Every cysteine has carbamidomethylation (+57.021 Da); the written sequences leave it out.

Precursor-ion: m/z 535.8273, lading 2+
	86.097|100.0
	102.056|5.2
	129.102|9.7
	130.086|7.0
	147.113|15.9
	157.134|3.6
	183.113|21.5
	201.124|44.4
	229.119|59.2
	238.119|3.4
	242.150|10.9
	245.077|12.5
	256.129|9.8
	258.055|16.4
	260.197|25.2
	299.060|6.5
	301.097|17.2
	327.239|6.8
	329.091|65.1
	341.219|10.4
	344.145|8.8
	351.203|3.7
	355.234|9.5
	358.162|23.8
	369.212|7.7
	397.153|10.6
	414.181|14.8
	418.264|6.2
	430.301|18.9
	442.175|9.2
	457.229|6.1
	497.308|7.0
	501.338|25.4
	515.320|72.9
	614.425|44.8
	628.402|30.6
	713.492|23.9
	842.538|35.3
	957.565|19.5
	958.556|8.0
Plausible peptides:
1) LDEVLAGILK [0.99]
Modifications: none
Theoretical neutral mass: 1069.6383 Da
Mass error: +1.6 ppm
Bond coverage: 8 of 9
Order taken from the database: G7-I8
Peak labels: 86.097 (imm. L/I), 102.056 (imm. E), 129.102 (y1-H2O), 130.086 (y1-NH3), 147.113 (y1), 201.124 (a2), 229.119 (b2), 242.150 (int. LAG), 245.077 (int. DE), 260.197 (y2), 341.219 (int. VLAG), 344.145 (int. DEV), 355.234 (int. LAGI), 358.162 (b3), 430.301 (y4), 457.229 (b4), 501.338 (y5), 614.425 (y6), 713.492 (y7), 842.538 (y8), 957.565 (y9)

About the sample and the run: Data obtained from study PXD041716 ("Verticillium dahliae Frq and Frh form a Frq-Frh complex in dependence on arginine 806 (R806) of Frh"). The sample is from Verticillium dahliae JR2. Recorded for this sample: strain: JR2; material: mycelium; medium: simulated xylem medium; time: 2 days; extract: GFP pull-down eluate. Protein digestion was performed with trypsin. The measurements were made on Q Exactive HF. The peak lists were processed by MaxQuant, which moves fragments of known charge to their 1+ m/z.